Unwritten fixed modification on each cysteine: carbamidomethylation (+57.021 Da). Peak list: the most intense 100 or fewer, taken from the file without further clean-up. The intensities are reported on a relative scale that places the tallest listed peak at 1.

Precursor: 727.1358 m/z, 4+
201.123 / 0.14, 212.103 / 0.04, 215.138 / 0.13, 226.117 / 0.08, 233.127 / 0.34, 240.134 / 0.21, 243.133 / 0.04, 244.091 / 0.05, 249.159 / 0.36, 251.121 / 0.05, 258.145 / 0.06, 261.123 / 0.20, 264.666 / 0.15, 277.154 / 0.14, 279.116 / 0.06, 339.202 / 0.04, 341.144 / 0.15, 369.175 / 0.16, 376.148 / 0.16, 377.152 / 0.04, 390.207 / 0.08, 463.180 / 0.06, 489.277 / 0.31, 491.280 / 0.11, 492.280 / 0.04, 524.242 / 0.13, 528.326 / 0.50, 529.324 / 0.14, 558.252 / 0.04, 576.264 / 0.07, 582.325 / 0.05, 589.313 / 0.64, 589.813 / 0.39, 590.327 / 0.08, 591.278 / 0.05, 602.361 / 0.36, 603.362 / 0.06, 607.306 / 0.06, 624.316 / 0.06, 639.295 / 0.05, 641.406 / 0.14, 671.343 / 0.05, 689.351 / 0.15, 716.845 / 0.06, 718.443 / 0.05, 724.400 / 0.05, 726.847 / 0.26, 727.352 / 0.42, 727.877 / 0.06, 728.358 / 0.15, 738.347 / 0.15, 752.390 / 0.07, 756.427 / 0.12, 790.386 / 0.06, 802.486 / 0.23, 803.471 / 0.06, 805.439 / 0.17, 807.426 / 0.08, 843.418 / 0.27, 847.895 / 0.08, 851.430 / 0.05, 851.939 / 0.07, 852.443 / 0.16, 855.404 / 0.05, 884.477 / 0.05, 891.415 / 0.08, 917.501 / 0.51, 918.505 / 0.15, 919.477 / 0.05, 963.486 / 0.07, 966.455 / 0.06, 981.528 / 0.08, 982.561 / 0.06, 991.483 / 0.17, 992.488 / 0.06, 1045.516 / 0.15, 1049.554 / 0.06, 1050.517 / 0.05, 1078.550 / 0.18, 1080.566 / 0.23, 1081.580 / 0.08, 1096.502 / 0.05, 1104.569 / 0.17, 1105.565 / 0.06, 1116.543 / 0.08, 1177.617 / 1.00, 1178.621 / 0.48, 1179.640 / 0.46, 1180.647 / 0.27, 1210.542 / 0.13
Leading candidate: [-17.0265]-QLPSAGPDKNLVTGDHIPTPQDLPQRK
Assignment confidence: 0.90
Explained intensity: 25% | Backbone bonds with an ion: 9 of 26 | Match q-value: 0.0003 | Order taken from the database: Q1-N10, T13-I17, P18-T19, P24-K27
Ion assignments:
m/z 528.33: y4
m/z 1179.64: y10
m/z 1180.65: y10 13C
m/z 843.42: y15-17^2+
m/z 240.13: int(VTG-18)
m/z 991.48: b10
m/z 1104.57: b11
m/z 341.14: int(PQD)
m/z 264.67: y4^2+
m/z 641.41: y5
m/z 756.43: y6
m/z 491.28: y8^2+
m/z 226.12: int(AGP)
m/z 590.33: y10^2+
m/z 981.53: y8
m/z 851.94: y15^2+
m/z 963.49: a10
m/z 1105.57: b11 13C
m/z 992.49: b10 13C
m/z 258.15: int(VTG)
m/z 884.48: y7
m/z 339.20: int(LPQ)

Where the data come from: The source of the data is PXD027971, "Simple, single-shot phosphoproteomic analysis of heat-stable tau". Organisms in this study: Macaca mulatta and Rattus norvegicus. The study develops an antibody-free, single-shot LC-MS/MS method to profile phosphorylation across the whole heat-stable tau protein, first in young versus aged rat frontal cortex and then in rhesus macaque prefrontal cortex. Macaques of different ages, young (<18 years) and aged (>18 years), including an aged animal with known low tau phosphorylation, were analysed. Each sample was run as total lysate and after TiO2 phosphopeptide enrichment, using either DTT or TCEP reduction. Conditions of this sample: material: dorsolateral prefrontal cortex; time: 15.5 years of age; age group: young; extract: heat-stable fraction, total lysate (unenriched). Digestion of the proteins employed trypsin. MS/MS acquired on Q Exactive.